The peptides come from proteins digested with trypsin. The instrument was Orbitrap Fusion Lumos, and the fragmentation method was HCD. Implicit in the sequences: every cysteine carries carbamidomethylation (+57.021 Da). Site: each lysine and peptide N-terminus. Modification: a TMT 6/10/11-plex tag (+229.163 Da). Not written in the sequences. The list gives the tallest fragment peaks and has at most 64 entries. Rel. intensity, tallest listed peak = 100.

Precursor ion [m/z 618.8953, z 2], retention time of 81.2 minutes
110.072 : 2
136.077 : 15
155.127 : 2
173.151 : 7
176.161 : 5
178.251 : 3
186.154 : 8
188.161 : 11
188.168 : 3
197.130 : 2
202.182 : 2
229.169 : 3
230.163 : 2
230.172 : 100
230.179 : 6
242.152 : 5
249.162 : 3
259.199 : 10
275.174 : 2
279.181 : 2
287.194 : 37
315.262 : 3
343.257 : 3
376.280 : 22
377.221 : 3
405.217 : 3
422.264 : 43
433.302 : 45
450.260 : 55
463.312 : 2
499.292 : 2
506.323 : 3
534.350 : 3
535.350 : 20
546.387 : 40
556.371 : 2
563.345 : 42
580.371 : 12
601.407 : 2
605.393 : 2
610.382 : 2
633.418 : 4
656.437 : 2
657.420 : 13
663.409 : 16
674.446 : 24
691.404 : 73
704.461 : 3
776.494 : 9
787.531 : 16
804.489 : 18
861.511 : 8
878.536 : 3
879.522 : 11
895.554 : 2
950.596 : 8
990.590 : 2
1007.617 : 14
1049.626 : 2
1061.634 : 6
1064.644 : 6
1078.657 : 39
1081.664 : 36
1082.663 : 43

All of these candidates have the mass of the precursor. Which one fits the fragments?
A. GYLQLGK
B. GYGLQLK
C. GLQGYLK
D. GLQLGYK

A, GYLQLGK. Totals of matched b and y ions: 12 for A, 6 for B, 4 for C and 4 for D.

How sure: firm, 99%
Matched peaks: [(230.17, "cleaved tag"), (691.40, "b4"), (450.26, "b2"), (433.30, "y2"), (422.26, "a2"), (563.35, "b3"), (546.39, "y3"), (287.19, "b1"), (674.45, "y4"), (376.28, "y1"), (535.35, "a3"), (804.49, "b5"), (787.53, "y5"), (663.41, "a4"), (136.08, "imm. Y"), (657.42, "y4-NH3"), (259.20, "a1"), (776.49, "a5"), (950.60, "y6"), (861.51, "b6"), (242.15, "int(LQ)"), (405.22, "int(YLQ)"), (610.38, "precursor-NH3 2+"), (656.44, "y4-H2O")]